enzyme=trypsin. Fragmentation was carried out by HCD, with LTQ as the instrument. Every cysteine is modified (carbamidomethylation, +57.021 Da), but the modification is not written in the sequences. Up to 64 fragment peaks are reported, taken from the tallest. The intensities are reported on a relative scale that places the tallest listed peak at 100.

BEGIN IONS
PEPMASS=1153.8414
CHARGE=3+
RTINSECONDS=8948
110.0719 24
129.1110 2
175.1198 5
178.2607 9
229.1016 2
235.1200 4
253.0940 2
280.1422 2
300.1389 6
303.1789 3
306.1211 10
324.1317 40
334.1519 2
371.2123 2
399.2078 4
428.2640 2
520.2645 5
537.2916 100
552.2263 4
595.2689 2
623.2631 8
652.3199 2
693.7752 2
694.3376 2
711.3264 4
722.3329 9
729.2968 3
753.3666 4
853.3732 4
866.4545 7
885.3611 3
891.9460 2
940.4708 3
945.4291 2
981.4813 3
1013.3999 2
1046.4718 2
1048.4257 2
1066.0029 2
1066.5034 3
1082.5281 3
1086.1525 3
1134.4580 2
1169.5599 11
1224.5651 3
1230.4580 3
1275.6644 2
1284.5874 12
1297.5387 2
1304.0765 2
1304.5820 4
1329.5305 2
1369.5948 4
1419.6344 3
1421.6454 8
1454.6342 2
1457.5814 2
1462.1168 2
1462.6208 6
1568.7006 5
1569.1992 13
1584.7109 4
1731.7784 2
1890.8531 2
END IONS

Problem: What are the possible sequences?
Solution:
- DAHPMAVMCGCVGALSAFYHDSTDITDPHQR	99%

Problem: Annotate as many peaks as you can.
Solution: immonium H at 110.0719; y(1) at 175.1198; int. PM at 229.1016; int. HP at 235.1200; int. HD at 253.0940; int. PMA at 300.1389; y(2) at 303.1789; b(3)-H2O at 306.1211; b(3) at 324.1317; int. PMAV at 399.2078; y(4)-NH3 at 520.2645; y(4) at 537.2916; b(5) at 552.2263; a(6) at 595.2689; b(6) at 623.2631; y(5) at 652.3199; b(13) 2+ at 693.7752; a(7) at 694.3376; y(12) 2+ at 711.3264; b(7) at 722.3329; b(14) 2+ at 729.2968; y(6) at 753.3666; b(8) at 853.3732; y(7) at 866.4545; y(16) 2+ at 945.4291; y(8) at 981.4813; b(9) at 1013.3999; y(19) 2+ at 1066.0029; y(19) 2+ 13C at 1066.5034; y(9) at 1082.5281; y(10) at 1169.5599; b(11) at 1230.4580; y(11) at 1284.5874; b(24) 2+ at 1297.5387; y(23) 2+ at 1304.0765; y(23) 2+ 13C at 1304.5820; b(12) at 1329.5305; y(24) 2+ at 1369.5948; y(12) at 1421.6454; b(14) at 1457.5814; b(27) 2+ at 1462.1168; b(27) 2+ 13C at 1462.6208; y(28) 2+ at 1568.7006; y(28) 2+ 13C at 1569.1992; y(13) at 1584.7109; y(14) at 1731.7784

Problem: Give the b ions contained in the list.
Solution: b3, b5, b6, b7, b8, b9, b11, b12, b13, b14, b24 and b27.

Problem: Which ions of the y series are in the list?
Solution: y1, y2, y4, y5, y6, y7, y8, y9, y10, y11, y12, y13, y14, y16, y19, y23, y24 and y28.